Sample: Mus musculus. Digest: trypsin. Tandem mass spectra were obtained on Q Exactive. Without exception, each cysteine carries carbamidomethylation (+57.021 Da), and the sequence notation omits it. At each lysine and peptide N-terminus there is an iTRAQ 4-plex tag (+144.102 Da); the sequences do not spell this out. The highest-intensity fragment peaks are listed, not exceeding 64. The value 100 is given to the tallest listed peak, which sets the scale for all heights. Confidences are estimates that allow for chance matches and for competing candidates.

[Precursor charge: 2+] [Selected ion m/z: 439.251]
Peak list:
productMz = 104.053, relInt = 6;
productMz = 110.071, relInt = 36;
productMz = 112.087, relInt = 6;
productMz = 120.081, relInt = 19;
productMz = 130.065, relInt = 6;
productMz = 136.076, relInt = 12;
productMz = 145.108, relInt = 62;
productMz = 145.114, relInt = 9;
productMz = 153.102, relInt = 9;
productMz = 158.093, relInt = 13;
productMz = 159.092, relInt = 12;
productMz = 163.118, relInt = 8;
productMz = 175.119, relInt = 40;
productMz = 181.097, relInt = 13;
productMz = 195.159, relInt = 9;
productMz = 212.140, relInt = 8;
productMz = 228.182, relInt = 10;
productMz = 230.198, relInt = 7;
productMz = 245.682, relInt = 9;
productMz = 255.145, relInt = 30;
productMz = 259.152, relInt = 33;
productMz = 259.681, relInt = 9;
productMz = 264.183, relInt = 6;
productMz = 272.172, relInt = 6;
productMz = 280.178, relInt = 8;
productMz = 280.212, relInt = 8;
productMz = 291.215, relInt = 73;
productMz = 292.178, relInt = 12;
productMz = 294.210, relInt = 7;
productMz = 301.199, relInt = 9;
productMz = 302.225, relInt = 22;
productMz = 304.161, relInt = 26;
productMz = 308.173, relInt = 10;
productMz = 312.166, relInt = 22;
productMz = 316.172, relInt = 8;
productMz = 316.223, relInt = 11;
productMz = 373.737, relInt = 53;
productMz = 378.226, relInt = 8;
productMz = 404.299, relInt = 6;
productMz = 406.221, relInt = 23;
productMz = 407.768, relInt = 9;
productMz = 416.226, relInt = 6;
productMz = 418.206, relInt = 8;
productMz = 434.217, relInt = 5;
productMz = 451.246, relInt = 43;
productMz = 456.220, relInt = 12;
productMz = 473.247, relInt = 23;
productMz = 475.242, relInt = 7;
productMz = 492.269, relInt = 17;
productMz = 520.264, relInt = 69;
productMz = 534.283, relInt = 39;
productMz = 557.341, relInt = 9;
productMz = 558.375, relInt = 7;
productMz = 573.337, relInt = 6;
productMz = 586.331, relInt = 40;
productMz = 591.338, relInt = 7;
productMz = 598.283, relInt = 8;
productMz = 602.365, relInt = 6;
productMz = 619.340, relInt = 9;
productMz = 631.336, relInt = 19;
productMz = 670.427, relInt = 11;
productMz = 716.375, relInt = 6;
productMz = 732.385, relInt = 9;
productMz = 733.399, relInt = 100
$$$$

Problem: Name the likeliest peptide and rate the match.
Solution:
- FLGSGPR | near certain

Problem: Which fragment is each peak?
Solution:
ion	m/z
y1	175.12
y2	272.17
y4	416.23
y5	473.25
y6	586.33
b1	292.18
y1-NH3	158.09
y2-NH3	255.15
y3-NH3	312.17
y5-NH3	456.22
a1	264.18
imm. R-NH3	112.09
imm. F	120.08
intact tag	145.11

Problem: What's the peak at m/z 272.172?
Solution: The signal at m/z 272.172 corresponds to y2, namely the last 2 residues (PR), charge 1+.

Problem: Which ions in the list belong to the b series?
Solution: b1.